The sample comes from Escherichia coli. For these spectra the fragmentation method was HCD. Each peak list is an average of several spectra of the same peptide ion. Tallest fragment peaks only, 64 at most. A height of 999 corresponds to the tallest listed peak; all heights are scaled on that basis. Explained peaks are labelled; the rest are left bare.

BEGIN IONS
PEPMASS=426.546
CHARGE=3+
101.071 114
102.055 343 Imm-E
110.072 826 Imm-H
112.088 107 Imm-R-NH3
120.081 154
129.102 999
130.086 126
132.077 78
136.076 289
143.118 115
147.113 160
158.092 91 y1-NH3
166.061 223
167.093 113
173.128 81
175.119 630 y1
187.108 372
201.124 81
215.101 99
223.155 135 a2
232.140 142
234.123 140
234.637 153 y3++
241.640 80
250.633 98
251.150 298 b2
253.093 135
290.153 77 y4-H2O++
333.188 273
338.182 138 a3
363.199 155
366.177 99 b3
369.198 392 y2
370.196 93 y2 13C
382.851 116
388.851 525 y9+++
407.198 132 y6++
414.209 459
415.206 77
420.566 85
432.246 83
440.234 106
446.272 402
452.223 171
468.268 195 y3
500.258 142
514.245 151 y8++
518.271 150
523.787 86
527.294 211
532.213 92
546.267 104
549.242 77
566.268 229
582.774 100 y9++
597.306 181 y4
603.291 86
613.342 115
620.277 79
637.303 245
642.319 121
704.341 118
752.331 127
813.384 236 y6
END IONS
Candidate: LHDVSEEVH[+57.0215]R 99%
Modifications: carbamidomethylation on H9; Molecular formula: C53H84N18O19; Monoisotopic mass: 1276.6160 Da; Bonds covered: 8 of 9; Protein: RNA polymerase sigma factor RpoD (rpoD, P00579); Stretches of unproven order: S5-E6